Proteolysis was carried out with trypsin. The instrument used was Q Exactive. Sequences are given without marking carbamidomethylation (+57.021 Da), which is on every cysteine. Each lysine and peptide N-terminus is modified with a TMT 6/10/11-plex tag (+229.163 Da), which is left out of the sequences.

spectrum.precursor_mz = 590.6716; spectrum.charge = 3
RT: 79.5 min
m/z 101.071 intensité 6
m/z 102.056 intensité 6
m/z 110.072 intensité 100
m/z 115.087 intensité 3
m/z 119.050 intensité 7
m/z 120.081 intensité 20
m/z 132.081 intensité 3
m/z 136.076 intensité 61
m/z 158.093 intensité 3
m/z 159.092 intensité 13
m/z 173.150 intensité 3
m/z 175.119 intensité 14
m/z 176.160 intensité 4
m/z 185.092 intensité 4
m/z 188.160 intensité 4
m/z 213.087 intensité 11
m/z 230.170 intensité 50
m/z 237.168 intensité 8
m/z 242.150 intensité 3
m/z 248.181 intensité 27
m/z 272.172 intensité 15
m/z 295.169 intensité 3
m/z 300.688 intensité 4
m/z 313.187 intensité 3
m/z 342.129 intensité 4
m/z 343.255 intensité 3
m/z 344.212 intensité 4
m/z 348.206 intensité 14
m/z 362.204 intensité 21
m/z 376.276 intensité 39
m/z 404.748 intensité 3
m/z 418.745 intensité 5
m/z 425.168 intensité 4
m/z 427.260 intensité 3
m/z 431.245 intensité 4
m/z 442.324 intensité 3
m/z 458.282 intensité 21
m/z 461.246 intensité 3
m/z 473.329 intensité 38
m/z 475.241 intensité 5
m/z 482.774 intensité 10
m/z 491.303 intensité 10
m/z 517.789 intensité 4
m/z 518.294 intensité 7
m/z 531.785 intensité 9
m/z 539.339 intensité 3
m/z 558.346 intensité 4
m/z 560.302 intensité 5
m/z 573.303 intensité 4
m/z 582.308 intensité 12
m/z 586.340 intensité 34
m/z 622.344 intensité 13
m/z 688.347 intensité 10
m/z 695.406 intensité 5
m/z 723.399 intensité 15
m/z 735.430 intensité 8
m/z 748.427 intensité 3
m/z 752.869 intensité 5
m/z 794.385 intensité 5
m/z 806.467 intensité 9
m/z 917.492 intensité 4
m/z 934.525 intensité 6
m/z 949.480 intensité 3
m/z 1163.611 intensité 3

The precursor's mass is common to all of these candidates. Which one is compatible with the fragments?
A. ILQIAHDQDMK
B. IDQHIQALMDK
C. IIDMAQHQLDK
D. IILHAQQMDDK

Option B, IDQHIQALMDK. How many b and y ions match? 3 for A, 14 for B, 3 for C and 3 for D.

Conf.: 99%
Marked peaks:
101.071,imm(Q)
110.072,imm(H)
230.170,whole tag
242.150,internal IQ
313.187,internal IQA
343.255,b1
362.204,b4^2
376.276,y1
418.745,b5^2
458.282,b2
482.774,b6^2
491.303,y2
518.294,b7^2
558.346,a3
586.340,b3
622.344,y3
695.406,a4
723.399,b4
735.430,y4
806.467,y5
917.492,y6-17
934.525,y6